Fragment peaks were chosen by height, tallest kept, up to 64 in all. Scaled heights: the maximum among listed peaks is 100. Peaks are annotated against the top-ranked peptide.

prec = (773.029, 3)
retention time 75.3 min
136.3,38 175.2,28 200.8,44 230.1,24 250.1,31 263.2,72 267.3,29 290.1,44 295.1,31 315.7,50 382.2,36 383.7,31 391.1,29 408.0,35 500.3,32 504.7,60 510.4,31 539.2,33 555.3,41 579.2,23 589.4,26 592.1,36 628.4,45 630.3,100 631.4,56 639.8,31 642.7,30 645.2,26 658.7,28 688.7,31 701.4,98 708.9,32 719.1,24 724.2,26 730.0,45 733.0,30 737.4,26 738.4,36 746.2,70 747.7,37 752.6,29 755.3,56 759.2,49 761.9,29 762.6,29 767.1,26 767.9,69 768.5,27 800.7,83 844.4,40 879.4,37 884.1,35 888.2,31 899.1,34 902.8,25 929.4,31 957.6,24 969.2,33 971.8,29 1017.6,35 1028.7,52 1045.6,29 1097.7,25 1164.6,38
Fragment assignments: 630.3 (y5); 701.4 (y6); 1028.7 (b9); 759.2 (b13++); 290.1 (y2); 844.4 (b7 or b15++); 267.3 (y4++); 175.2 (y1); 767.1 (precursor-H2O+++); 724.2 (b12++); 645.2 (y11++); 737.4 (y13++)
Putative peptide: AEC(+57.02)DRLVALC(+57.02)EEAVAPWGDR (confident)
PTMs: carbamidomethylation on C3 and carbamidomethylation on C10; Elemental formula: C97H153N29O33S2; Calculated mass: 2316.0627 Da; Cleavages seen: 9 of 19; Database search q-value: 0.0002; Order taken from the database: A1-V7, A8-L9, C10-E12, W17-G18

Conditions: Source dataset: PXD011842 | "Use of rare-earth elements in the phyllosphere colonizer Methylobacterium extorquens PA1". In terms of species, the sample is from Methylorubrum extorquens PA1. The digestion used trypsin. Mass spectrometer: Orbitrap Fusion. Fragmentation method: HCD. Fragments were measured at unit resolution, so match them within 0.5 m/z.